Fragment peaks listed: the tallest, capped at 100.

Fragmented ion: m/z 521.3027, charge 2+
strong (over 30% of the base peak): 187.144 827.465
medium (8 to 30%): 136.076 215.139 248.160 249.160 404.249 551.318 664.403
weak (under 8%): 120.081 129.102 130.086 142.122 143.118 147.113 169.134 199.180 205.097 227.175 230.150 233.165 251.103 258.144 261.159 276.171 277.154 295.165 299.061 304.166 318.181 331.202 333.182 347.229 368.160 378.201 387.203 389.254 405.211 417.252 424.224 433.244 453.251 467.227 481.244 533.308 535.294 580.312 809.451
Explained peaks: 147.113 -> y_1 +K, 248.160 -> y_2 +T, 347.229 -> y_3 +V, 404.249 -> y_4 +G, 551.318 -> y_5 +F, 664.403 -> y_6 +L, 827.465 -> y_7 +Y, 215.139 -> b_2 +TL, 378.201 -> b_3 +Y, 129.102 -> y_1-H2O, 130.086 -> y_1-NH3, 230.150 -> y_2-H2O, 533.308 -> y_5-H2O, 809.451 -> y_7-H2O, 187.144 -> a_2, 205.097 -> internal FG, 233.165 -> internal LF-CO, 249.160 -> internal LY-CO, 258.144 -> internal GVT, 261.159 -> internal LF, 277.154 -> internal LY, 304.166 -> internal FGV, 318.181 -> internal LFG, 405.211 -> internal FGVT, 417.252 -> internal LFGV, 424.224 -> internal YLF, 481.244 -> internal YLFG, 120.081 -> imm(F), 136.076 -> imm(Y)
Sequence: TLYLFGVTK [0.99]
Precursor mass error: +0.2 ppm; Bond coverage: 7 of 8; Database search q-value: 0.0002; Observed mass: 1040.591 Da; Stretches of unproven order: T1-L2

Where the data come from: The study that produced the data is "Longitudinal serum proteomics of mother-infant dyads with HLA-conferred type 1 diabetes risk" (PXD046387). The material is from Homo sapiens. Serum diluted in 8 M urea, reduced (DTT), alkylated (IAA), trypsin digested, SepPak desalted; 500 ng on EASY-nLC 1200 with 40 cm C18 column, Q Exactive HF, data-dependent top-15 HCD. Recorded for this sample: material: serum; clinical group: HLA-conferred type 1 diabetes risk; time: time of delivery. Protease for the digest: trypsin. Fragmentation: HCD; instrument: Q Exactive HF.